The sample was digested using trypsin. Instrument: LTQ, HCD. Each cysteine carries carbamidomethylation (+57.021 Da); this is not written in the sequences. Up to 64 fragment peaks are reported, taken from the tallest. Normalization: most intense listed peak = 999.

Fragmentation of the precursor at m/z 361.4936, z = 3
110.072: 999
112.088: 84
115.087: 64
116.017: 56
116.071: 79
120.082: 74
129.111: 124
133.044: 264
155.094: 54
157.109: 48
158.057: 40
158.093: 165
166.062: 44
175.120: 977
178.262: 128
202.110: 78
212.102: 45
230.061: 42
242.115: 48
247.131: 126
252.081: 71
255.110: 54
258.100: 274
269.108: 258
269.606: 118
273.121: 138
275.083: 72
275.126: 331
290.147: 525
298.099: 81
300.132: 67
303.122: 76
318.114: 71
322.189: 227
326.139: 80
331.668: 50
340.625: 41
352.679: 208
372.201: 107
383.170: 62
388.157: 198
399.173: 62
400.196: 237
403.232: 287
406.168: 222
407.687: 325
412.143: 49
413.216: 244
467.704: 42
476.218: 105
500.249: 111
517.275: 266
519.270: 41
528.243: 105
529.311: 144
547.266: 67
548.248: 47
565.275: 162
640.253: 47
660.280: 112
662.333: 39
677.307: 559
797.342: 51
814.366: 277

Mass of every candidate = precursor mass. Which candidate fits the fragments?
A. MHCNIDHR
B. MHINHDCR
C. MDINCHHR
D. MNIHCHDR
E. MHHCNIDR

E

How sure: 99%
Fragment ions:
imm. H 110.072
imm. R-NH3 112.088
imm. C(cam) 133.044
y1-H2O 157.109
y1-NH3 158.093
y1 175.120
internal HH-CO 247.131
b2 269.108
y2-NH3 273.121
internal CN 275.083
internal HH 275.126
y2 290.147
internal HC 298.099
b5²⁺ 340.625
b3-H2O 388.157
y6-NH3²⁺ 399.173
y3 403.232
b3 406.168
y6²⁺ 407.687
internal HCN 412.143
y7-NH3²⁺ 467.704
y7²⁺ 476.218
y4-NH3 500.249
y4 517.275
y5-NH3 660.280
y5 677.307
y6-NH3 797.342
y6 814.366